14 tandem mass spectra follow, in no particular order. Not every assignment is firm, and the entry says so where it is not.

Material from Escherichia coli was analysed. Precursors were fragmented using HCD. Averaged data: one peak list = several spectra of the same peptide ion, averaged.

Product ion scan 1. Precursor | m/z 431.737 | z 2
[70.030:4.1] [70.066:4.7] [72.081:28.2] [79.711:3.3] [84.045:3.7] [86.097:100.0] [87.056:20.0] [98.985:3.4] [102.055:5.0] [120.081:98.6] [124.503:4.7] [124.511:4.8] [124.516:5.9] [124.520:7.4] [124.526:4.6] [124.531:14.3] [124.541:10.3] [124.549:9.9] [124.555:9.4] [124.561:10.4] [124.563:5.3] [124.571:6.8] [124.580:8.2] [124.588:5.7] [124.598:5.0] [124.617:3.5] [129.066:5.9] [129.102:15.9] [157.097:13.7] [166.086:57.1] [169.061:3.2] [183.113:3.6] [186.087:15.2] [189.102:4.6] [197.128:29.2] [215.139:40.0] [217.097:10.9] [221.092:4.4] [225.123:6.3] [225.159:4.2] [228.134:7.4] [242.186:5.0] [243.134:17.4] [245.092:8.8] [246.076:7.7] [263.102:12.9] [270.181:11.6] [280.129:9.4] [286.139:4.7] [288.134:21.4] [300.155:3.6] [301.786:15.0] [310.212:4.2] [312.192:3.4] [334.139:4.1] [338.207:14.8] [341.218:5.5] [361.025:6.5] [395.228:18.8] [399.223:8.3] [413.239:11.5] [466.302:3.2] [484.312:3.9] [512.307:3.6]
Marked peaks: 166.086 (y(1)) | 280.129 (y(2)) | 243.134 (b(2)) | 413.239 (b(4)) | 512.307 (b(5)) | 263.102 (y(2)-NH3) | 334.139 (y(3)-NH3) | 225.123 (b(2)-H2O) | 338.207 (b(3)-H2O) | 395.228 (b(4)-H2O) | 102.055 (a(1)) | 215.139 (a(2)) | 484.312 (a(5)) | 129.102 (internal-GV-CO) | 157.097 (internal-GV) | 186.087 (internal-AN) | 228.134 (internal-GVA) | 270.181 (internal-IGV) | 341.218 (internal-IGVA) | 72.081 (imm. V) | 84.045 (imm. E-H2O) | 86.097 (imm. L/I) | 87.056 (imm. N) | 120.081 (imm. F)
Interpretation: EIIGVANF
Probability: 99%

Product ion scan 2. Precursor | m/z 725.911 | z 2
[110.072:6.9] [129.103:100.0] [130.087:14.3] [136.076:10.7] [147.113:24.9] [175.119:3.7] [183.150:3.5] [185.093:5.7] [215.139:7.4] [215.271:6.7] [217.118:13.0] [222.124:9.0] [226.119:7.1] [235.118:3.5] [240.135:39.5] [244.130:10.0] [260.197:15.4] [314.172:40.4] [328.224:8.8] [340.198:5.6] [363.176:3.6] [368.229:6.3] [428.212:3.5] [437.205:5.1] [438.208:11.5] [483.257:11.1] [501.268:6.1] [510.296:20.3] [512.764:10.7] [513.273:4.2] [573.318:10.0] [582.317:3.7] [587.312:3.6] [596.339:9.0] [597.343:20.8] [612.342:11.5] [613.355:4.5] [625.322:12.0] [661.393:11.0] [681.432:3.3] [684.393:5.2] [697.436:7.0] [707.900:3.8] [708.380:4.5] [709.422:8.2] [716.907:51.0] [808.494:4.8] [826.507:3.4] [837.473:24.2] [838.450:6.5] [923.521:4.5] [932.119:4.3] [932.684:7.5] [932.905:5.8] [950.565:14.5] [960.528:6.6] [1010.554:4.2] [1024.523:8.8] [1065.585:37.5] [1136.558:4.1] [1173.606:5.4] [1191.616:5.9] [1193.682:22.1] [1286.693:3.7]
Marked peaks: 147.113 (y(1)) | 260.197 (y(2)) | 510.296 (y(4)) | 625.322 (y(5)) | 837.473 (y(7)) | 950.565 (y(8)) | 1065.585 (y(9)) | 1193.682 (y(10)) | 597.343 (y(10)^2) | 661.393 (y(11)^2) | 501.268 (b(4)) | 826.507 (b(7)) | 129.103 (y(1)-H2O) | 130.087 (y(1)-NH3) | 240.135 (b(2)-H2O) | 368.229 (b(3)-H2O) | 483.257 (b(4)-H2O) | 709.422 (b(6)-H2O) | 808.494 (b(7)-H2O) | 923.521 (b(8)-H2O) | 1010.554 (b(9)-H2O) | 1173.606 (b(10)-H2O) | 587.312 (b(10)-H2O^2) | 1286.693 (b(11)-H2O) | 716.907 (precursor-H2O^2) | 244.130 (internal-KD) | 136.076 (imm. Y)
Interpretation: EKKDLIVDSYIK
Probability: 99%

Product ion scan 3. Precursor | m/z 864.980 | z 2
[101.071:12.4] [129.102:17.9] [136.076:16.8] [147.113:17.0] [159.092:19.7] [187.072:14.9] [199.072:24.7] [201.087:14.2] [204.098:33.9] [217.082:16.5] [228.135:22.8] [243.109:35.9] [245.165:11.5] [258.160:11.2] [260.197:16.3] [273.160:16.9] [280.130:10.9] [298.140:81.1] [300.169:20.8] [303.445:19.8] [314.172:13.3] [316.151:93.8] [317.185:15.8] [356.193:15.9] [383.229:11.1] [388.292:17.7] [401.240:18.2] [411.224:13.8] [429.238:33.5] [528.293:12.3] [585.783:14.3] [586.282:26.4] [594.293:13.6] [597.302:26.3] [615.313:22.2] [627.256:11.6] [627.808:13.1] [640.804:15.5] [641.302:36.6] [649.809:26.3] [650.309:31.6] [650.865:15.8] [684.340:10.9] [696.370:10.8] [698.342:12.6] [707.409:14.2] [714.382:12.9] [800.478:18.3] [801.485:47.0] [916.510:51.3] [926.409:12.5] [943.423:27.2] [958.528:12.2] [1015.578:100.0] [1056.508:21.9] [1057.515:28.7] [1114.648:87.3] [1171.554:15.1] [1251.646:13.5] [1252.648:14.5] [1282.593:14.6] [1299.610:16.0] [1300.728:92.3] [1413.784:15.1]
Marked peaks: 147.113 (y(1)) | 260.197 (y(2)) | 388.292 (y(3)) | 801.485 (y(7)) | 916.510 (y(8)) | 1015.578 (y(9)) | 1114.648 (y(10)) | 1300.728 (y(11)) | 650.865 (y(11)^2) | 707.409 (y(12)^2) | 217.082 (b(2)) | 316.151 (b(3)) | 429.238 (b(4)) | 615.313 (b(5)) | 714.382 (b(6)) | 129.102 (y(1)-H2O) | 199.072 (b(2)-H2O) | 298.140 (b(3)-H2O) | 411.224 (b(4)-H2O) | 597.302 (b(5)-H2O) | 696.370 (b(6)-H2O) | 401.240 (a(4)) | 187.072 (internal-GE) | 228.135 (internal-NI) | 300.169 (internal-IW) | 314.172 (internal-VVD) | 159.092 (imm. W)
Interpretation: ESVIWVVDGENIKLK
Probability: 99%

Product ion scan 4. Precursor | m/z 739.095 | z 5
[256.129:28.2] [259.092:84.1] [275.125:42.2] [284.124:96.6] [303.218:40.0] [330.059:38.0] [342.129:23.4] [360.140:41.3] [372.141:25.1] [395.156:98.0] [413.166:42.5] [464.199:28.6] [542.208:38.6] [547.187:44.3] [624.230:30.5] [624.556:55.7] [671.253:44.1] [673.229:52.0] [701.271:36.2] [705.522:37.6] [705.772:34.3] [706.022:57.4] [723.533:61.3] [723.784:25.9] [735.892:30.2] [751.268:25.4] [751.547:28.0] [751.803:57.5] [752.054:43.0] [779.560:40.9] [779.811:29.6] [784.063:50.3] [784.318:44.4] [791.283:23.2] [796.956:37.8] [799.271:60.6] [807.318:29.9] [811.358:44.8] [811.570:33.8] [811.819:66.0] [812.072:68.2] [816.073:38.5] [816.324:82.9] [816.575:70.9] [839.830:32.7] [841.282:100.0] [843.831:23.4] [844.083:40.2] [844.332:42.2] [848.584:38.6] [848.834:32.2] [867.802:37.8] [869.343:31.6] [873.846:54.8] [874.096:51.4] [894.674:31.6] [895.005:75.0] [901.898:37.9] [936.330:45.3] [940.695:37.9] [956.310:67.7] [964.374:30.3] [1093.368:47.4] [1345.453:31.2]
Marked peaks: 464.199 (y(5)) | 624.230 (y(6)) | 841.282 (y(8)) | 956.310 (y(9)) | 1093.368 (y(10)) | 547.187 (y(10)^2) | 1345.453 (y(12)) | 673.229 (y(12)^2) | 799.271 (y(14)^2) | 867.802 (y(15)^2) | 936.330 (y(16)^2) | 624.556 (y(16)^3) | 751.268 (y(20)^3) | 796.956 (y(21)^3) | 894.674 (y(24)^3) | 284.124 (b(3)-H2O) | 413.166 (b(4)-H2O) | 542.208 (b(5)-H2O) | 671.253 (b(6)-H2O) | 901.898 (b(17)-H2O^2) | 342.129 (internal-TEE-H2O) | 360.140 (internal-TEE) | 895.005 (y(24)^3+i)
Interpretation: EATEEELAHGHVHGAHDHHHDHDHDGC[+57.0215]C[+57.0215]GGHGH
Probability: 90%

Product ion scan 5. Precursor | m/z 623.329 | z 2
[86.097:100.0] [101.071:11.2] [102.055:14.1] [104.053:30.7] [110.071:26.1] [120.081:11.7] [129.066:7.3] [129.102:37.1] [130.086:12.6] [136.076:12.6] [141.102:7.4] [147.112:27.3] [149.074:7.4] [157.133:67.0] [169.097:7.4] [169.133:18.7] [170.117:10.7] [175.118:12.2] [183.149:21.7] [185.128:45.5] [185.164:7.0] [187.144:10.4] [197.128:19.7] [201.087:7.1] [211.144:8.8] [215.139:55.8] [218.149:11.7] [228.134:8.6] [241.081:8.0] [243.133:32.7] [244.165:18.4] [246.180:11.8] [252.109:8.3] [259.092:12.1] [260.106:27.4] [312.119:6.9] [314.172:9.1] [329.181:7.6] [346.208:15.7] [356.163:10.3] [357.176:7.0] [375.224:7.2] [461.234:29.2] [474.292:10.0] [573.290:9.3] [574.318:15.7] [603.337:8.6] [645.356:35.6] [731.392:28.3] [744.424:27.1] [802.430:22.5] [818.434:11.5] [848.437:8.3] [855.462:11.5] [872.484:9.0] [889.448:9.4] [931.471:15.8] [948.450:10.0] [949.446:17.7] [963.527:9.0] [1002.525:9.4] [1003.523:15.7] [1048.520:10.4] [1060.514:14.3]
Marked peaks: 147.112 (y(1)) | 218.149 (y(2)) | 346.208 (y(3)) | 461.234 (y(4)) | 574.318 (y(5)) | 645.356 (y(6)) | 744.424 (y(7)) | 872.484 (y(8)) | 1003.523 (y(9)) | 243.133 (b(2)) | 129.102 (y(1)-H2O) | 130.086 (y(1)-NH3) | 329.181 (y(3)-NH3) | 855.462 (y(8)-NH3) | 356.163 (b(3)-H2O) | 102.055 (a(1)) | 215.139 (a(2)) | 157.133 (internal-AL-CO) | 185.128 (internal-AL) | 228.134 (internal-QV) | 260.106 (internal-MQ) | 357.176 (internal-LN[+0.9840]Q) | 86.097 (imm. L/I) | 101.071 (imm. Q) | 104.053 (imm. M)
Interpretation: EIMQVALN[+0.9840]QAK
Probability: 99%

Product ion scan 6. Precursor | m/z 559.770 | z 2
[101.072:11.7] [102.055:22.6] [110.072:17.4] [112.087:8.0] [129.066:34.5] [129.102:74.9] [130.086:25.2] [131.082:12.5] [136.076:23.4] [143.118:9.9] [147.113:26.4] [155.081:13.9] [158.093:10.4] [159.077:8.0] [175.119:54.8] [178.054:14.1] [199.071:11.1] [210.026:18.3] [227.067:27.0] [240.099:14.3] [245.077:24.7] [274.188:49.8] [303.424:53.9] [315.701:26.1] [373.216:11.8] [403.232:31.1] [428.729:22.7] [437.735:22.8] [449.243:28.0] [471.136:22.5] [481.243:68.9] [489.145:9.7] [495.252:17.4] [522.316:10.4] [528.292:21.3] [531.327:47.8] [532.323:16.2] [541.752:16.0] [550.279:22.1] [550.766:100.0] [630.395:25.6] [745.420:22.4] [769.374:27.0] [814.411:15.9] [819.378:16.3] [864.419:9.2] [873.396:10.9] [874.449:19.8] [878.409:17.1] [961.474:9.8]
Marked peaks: 175.119 (y(1)) | 274.188 (y(2)) | 403.232 (y(3)) | 531.327 (y(4)) | 630.395 (y(5)) | 315.701 (y(5)^2) | 745.420 (y(6)) | 373.216 (y(6)^2) | 437.735 (y(7)^2) | 495.252 (y(8)^2) | 245.077 (b(2)) | 489.145 (b(4)) | 158.093 (y(1)-NH3) | 428.729 (y(7)-H2O^2) | 227.067 (b(2)-H2O) | 471.136 (b(4)-H2O) | 102.055 (a(1)) | 550.766 (precursor-H2O^2) | 112.087 (imm. R-NH3) | 532.323 (y(4)+i)
Interpretation: EDEDVKEVR
Probability: 99%

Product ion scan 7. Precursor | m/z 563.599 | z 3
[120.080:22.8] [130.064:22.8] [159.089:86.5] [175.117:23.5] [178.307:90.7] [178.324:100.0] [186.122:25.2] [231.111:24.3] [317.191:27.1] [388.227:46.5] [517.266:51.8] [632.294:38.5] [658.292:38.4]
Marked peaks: 175.117 (y(1)) | 317.191 (y(3)) | 388.227 (y(4)) | 517.266 (y(5)) | 632.294 (y(6)) | 658.292 (b(5)) | 231.111 (a(2)) | 120.080 (imm. F) | 159.089 (imm. W)
Interpretation: E[-18.0106]FWNVVNWDEAAAR
Probability: 90%

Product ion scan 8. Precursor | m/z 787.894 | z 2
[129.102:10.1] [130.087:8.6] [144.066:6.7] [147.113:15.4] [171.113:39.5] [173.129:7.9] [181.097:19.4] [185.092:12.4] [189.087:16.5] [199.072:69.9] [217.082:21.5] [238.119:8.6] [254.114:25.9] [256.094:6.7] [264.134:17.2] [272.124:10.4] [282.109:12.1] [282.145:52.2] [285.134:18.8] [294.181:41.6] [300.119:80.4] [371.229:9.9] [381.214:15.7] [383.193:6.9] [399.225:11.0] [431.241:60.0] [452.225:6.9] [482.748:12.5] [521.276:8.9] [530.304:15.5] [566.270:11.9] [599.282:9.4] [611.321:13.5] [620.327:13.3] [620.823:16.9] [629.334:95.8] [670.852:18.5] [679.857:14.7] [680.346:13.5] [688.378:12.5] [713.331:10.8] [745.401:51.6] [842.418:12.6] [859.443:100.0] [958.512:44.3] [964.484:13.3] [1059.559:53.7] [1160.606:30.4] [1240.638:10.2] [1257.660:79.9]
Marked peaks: 147.113 (y(1)) | 294.181 (y(2)) | 431.241 (y(3)) | 530.304 (y(4)) | 688.378 (y(6)) | 745.401 (y(7)) | 859.443 (y(8)) | 958.512 (y(9)) | 1059.559 (y(10)) | 1160.606 (y(11)) | 1257.660 (y(12)) | 629.334 (y(12)^2) | 679.857 (y(13)^2) | 217.082 (b(2)) | 129.102 (y(1)-H2O) | 130.087 (y(1)-NH3) | 842.418 (y(8)-NH3) | 521.276 (y(10)-H2O^2) | 1240.638 (y(12)-NH3) | 620.327 (y(12)-H2O^2) | 620.823 (y(12)-NH3^2) | 670.852 (y(13)-H2O^2) | 199.072 (b(2)-H2O) | 300.119 (b(3)-H2O) | 189.087 (a(2)) | 285.134 (internal-HF) | 399.225 (internal-PTTV)
Interpretation: DTTPTTVNGGTVHFK
Probability: 99%

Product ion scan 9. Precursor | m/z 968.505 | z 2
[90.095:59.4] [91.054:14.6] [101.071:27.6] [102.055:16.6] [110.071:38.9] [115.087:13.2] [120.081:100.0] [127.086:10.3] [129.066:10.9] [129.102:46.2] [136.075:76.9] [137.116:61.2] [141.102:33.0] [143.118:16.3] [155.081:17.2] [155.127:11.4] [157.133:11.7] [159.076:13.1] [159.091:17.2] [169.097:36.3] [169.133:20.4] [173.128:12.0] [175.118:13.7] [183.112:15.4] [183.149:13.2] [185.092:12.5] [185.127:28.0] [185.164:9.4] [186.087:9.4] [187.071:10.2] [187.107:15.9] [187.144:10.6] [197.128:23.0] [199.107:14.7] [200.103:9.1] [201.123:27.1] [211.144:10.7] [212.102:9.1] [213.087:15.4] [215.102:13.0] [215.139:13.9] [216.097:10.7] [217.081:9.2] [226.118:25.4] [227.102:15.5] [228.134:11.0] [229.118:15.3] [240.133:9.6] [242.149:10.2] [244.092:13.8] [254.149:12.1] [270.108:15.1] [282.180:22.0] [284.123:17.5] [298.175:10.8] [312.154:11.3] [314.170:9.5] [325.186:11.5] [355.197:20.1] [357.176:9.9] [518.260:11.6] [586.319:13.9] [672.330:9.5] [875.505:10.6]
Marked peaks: 215.102 (b(2)) | 314.170 (b(3)) | 129.102 (y(1)-H2O) | 586.319 (y(5)-H2O) | 187.107 (a(2)) | 102.055 (imm. E) | 120.081 (imm. F)
Interpretation: DVVAEATGLFLTDETARK
Probability: 60%

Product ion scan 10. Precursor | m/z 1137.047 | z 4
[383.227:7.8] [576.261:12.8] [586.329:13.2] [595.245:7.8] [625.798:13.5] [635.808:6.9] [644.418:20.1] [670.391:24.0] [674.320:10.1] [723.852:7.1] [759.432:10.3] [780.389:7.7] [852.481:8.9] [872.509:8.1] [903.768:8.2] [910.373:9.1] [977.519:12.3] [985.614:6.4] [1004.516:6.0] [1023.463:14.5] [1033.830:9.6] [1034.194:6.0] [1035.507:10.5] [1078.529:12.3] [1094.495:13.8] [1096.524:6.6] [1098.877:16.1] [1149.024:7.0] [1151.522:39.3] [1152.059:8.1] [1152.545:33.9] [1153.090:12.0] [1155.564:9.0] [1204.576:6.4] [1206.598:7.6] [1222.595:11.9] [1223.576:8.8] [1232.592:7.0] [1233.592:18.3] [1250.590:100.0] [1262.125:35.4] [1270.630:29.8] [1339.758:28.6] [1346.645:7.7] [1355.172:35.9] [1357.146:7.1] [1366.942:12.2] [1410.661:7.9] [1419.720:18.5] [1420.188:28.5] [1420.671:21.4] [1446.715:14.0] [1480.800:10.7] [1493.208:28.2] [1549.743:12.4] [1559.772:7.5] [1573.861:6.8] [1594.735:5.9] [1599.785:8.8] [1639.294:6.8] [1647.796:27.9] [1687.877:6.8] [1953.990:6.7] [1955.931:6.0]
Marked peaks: 644.418 (y(5)) | 759.432 (y(6)) | 872.509 (y(7)) | 985.614 (y(8)) | 1339.758 (y(11)) | 670.391 (y(11)^2) | 1573.861 (y(13)) | 1035.507 (y(17)^2) | 1152.545 (y(19)^2) | 1420.188 (y(23)^2) | 1033.830 (y(25)^3) | 1599.785 (y(26)^2) | 595.245 (b(6)) | 910.373 (b(8)) | 1023.463 (b(9)) | 1094.495 (b(10)) | 1151.522 (b(11)) | 576.261 (b(11)^2) | 1250.590 (b(12)) | 625.798 (b(12)^2) | 674.320 (b(13)^2) | 1446.715 (b(14)) | 723.852 (b(14)^2) | 1559.772 (b(15)) | 780.389 (b(15)^2) | 1346.645 (y(22)-H2O^2) | 1639.294 (y(27)-H2O^2) | 1232.592 (b(12)-H2O) | 1594.735 (b(28)-H2O^2) | 1222.595 (a(12)) | 586.329 (internal-PVLFE) | 1420.671 (y(23)^2+i)
Interpretation: DTPSGHWEIAGVPVLFEWGYFSDHEN[+0.9840]SFPQELLDKLVER
Probability: 90%

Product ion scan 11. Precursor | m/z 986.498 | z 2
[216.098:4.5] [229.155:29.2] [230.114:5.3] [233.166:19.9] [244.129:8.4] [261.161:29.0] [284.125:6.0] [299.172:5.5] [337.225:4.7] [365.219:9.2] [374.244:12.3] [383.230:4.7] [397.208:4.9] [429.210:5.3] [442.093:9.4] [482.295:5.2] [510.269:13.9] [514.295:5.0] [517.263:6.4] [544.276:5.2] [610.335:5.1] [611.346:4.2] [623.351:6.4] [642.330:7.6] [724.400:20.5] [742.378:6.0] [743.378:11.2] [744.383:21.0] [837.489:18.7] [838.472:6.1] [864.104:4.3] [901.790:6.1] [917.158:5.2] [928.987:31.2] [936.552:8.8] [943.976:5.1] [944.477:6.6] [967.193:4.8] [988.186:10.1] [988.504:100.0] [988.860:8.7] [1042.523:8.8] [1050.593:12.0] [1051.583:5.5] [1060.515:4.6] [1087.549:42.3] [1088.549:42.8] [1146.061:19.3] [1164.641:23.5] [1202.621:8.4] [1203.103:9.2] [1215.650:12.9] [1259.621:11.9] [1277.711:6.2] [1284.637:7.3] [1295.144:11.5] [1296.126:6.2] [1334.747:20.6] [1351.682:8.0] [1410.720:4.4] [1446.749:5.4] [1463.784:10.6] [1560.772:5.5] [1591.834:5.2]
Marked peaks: 1087.549 (y(9)) | 544.276 (y(9)^2) | 1215.650 (y(10)) | 1560.772 (y(13)) | 928.987 (y(16)^2) | 284.125 (b(3)) | 1088.549 (y(9)+i)
Interpretation: DPAKDMVKPEEMVVLDR
Probability: 90%

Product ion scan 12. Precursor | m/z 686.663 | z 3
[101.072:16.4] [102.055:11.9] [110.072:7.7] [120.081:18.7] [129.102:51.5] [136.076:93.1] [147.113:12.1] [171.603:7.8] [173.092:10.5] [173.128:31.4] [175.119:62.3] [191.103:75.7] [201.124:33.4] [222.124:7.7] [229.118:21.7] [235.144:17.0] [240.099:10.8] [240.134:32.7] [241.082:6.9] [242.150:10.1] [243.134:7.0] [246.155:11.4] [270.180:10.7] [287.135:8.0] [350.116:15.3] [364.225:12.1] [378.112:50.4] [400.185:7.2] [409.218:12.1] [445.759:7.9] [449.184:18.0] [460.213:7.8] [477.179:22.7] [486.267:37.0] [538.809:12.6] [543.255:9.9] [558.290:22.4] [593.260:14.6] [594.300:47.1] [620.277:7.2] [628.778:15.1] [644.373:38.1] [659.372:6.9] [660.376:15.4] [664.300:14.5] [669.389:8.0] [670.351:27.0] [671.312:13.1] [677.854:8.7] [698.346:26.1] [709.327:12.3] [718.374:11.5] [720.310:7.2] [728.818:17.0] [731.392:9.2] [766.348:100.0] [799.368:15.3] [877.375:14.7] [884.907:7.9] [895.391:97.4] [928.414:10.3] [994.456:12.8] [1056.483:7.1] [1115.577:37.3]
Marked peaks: 191.103 (y(2)) | 731.392 (y(7)) | 543.255 (b(4)) | 671.312 (b(5)) | 799.368 (b(6)) | 400.185 (b(6)^2) | 928.414 (b(7)) | 593.260 (b(9)^2) | 628.778 (b(10)^2) | 664.300 (b(11)^2) | 728.818 (b(12)^2) | 884.907 (b(15)^2) | 173.092 (y(2)-H2O) | 720.310 (b(12)-NH3^2) | 102.055 (a(1)) | 101.072 (imm. Q)
Interpretation: ERQEQQEQEAAELQAVTA
Probability: 99%

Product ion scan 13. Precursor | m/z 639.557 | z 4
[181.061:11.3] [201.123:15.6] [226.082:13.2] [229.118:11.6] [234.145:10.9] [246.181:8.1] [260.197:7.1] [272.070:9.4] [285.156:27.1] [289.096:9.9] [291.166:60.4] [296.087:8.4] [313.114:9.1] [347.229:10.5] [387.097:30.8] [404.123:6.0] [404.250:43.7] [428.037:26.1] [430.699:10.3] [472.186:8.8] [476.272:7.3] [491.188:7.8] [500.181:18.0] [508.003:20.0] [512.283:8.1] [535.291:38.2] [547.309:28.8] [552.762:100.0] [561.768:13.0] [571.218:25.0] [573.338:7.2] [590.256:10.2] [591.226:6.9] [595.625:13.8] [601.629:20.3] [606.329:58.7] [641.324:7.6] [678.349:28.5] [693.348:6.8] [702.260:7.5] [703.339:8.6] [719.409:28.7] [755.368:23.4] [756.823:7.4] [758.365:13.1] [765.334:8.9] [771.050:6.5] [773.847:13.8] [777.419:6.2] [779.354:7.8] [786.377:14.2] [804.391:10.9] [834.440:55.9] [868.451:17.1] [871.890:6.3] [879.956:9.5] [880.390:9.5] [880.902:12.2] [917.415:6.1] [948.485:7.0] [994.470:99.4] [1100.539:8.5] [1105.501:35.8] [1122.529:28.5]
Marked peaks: 260.197 (y(2)) | 347.229 (y(3)) | 476.272 (y(4)) | 547.309 (y(5)) | 678.349 (y(6)) | 777.419 (y(7)) | 879.956 (y(16)^2) | 948.485 (y(17)^2) | 771.050 (y(21)^3) | 880.902 (b(16)-H2O^2)
Interpretation: EN[+0.9840]SQEAHEAIRPSDVNVMAESLK
Probability: 45%
Competing matches: ENSQEAHEAIRPSDVN[+0.9840]VMAESLK (40%); ENSQ[+0.9840]EAHEAIRPSDVNVMAESLK (5%)
Same sequence; the site is what is uncertain.

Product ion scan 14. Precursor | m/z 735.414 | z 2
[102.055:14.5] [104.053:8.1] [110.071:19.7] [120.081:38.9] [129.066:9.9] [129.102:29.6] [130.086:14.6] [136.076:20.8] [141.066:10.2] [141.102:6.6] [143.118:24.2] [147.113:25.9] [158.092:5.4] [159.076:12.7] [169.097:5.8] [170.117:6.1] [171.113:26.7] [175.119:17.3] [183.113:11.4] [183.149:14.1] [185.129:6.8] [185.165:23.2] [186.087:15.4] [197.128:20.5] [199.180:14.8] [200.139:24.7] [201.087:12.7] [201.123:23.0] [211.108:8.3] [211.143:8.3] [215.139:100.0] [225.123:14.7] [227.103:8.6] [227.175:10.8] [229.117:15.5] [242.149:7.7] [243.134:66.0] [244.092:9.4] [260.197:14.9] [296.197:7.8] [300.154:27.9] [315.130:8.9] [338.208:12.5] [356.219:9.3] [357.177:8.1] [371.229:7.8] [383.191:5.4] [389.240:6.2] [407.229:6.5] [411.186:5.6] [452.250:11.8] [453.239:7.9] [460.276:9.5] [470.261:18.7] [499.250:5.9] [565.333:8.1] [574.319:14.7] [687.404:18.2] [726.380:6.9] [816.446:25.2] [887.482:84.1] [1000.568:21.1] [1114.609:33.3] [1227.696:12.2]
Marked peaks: 147.113 (y(1)) | 260.197 (y(2)) | 389.240 (y(3)) | 460.276 (y(4)) | 574.319 (y(5)) | 687.404 (y(6)) | 816.446 (y(7)) | 887.482 (y(8)) | 1000.568 (y(9)) | 1114.609 (y(10)) | 1227.696 (y(11)) | 243.134 (b(2)) | 356.219 (b(3)) | 470.261 (b(4)) | 129.102 (y(1)-H2O) | 130.086 (y(1)-NH3) | 371.229 (y(3)-H2O) | 225.123 (b(2)-H2O) | 338.208 (b(3)-H2O) | 452.250 (b(4)-H2O) | 453.239 (b(4)-NH3) | 565.333 (b(5)-H2O) | 102.055 (a(1)) | 215.139 (a(2)) | 158.092 (internal-NA-CO) | 185.129 (internal-IA) | 186.087 (internal-NA) | 199.180 (internal-II-CO) | 201.087 (internal-AE) | 227.175 (internal-II) | 315.130 (internal-NAE) | 357.177 (internal-ELN)
Interpretation: EIINIAELNAELK
Probability: 99%